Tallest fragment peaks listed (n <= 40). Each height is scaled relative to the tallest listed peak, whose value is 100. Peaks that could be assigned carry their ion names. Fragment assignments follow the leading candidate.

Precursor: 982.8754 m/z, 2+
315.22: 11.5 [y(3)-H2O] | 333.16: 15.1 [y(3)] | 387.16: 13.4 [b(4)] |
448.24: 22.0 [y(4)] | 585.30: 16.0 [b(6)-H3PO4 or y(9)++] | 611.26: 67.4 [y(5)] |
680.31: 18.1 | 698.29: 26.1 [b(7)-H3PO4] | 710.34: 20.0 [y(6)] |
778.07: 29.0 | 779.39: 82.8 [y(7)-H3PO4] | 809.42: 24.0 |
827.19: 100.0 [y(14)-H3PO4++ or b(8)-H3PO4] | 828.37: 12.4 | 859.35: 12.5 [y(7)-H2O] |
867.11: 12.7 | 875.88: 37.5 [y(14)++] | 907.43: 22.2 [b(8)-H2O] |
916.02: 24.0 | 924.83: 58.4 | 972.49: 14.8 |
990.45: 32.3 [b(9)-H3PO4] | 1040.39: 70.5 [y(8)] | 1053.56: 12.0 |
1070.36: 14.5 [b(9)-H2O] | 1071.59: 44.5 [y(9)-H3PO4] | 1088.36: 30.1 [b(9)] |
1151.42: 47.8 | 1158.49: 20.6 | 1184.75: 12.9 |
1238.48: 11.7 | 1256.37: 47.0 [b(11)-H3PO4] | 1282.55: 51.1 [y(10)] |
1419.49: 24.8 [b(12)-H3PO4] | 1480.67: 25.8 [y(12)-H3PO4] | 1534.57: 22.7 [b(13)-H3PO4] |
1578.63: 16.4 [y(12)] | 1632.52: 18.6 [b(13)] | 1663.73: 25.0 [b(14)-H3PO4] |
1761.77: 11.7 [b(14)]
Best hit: LTGDS(+79.97)ELEYS(+79.97)VYDEGK
Conf.: 95%
Could also be: none
Modifications: phosphorylation on S5 and phosphorylation on S10
Molecular formula: C78H119N17O38P2
Calculated mass: 1963.7377 Da
Precursor mass error: -0.7 ppm
Bonds covered: 10 of 15
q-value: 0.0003
Neutral mass: 1963.736 Da
Order not fixed by the main ion series: L1-T2, G3-D4, S5-E6, L7-E8, G15-K16

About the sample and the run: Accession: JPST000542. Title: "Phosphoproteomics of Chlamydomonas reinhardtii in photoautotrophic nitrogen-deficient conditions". Sample conditions: organism: Chlamydomonas reinhardtii; material: cells; genotype: tar1-1 mutant; medium: photoautotrophic, nitrogen-deficient, air with 5% CO2. The proteins had been digested by trypsin. The instrument was LTQ Orbitrap. Expect fragment mass errors of up to 0.5 m/z.